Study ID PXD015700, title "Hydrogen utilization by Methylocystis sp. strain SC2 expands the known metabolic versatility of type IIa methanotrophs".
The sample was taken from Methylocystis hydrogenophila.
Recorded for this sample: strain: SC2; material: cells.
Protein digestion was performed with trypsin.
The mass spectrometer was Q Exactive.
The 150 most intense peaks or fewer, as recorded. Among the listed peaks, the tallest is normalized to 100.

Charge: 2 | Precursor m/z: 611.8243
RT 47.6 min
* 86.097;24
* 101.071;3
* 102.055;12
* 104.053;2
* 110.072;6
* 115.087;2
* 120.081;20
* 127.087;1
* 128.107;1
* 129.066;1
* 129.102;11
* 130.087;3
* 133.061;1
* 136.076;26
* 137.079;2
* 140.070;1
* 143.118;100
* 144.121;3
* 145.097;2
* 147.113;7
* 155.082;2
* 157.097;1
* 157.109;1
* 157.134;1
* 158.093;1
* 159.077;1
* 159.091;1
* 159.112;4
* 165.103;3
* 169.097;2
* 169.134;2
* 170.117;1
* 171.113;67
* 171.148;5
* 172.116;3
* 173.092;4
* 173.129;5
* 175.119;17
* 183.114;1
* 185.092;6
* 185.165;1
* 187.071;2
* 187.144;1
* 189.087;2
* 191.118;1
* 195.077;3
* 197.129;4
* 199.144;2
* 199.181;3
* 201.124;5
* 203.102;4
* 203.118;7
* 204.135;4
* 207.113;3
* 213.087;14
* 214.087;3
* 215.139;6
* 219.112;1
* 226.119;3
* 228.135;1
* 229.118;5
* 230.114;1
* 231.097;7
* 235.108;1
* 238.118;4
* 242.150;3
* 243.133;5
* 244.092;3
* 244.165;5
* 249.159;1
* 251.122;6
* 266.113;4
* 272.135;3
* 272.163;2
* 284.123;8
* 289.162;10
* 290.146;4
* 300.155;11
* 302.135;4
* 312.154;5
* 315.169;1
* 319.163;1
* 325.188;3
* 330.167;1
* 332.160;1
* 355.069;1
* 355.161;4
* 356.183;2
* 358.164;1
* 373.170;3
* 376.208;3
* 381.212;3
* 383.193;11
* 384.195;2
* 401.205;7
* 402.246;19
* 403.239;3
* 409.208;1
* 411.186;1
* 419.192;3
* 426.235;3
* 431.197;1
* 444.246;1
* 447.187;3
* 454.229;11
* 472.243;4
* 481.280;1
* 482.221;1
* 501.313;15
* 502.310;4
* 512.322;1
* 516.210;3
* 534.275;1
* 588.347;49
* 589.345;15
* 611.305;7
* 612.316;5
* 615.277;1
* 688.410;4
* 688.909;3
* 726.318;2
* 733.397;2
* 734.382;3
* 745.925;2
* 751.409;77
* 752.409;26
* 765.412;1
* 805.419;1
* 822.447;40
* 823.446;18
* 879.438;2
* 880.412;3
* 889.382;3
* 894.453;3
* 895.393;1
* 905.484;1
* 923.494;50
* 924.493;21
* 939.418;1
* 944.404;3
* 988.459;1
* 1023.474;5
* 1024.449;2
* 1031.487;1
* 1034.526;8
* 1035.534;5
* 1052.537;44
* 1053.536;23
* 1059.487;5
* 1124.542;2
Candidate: AVETAYSVINR (0.99)
Calculated mass: 1221.6354 Da
Error: -1.1 ppm
Explained intensity: 75%
Bond coverage: 9 of 10
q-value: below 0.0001
Order taken from the database: A1-V2
Annotation: 175.119: y1; 289.162: y2; 402.246: y3; 501.313: y4; 588.347: y5; 751.409: y6; 376.208: y6^2; 822.447: y7; 923.494: y8; 1052.537: y9; 171.113: b2; 300.155: b3; 401.205: b4; 472.243: b5; 157.109: y1-H2O; 158.093: y1-NH3; 272.135: y2-NH3; 733.397: y6-H2O; 734.382: y6-NH3; 805.419: y7-NH3; 905.484: y8-H2O; 1034.526: y9-H2O; 383.193: b4-H2O; 454.229: b5-H2O; 143.118: a2; 272.163: a3; 444.246: a5; 145.097: int. TA-CO; 155.082: int. TA-H2O; 173.092: int. TA; 201.124: int. VE-CO; 203.102: int. ET-CO; 207.113: int. AY-CO; 213.087: int. ET-H2O; 228.135: int. IN; 229.118: int. VE; 231.097: int. ET; 235.108: int. AY; 284.123: int. ETA-H2O; 302.135: int. ETA; 312.154: int. VET-H2O; 330.167: int. VET; 86.097: L/I immonium; 102.055: E immonium; 136.076: Y immonium; 137.079: Y immonium M+1; 144.121: a2 M+1; 172.116: b2 M+1; 384.195: b4-H2O M+1; 589.345: y5 M+1; 752.409: y6 M+1; 823.446: y7 M+1; 924.493: y8 M+1; 1035.534: y9-H2O M+1; 1053.536: y9 M+1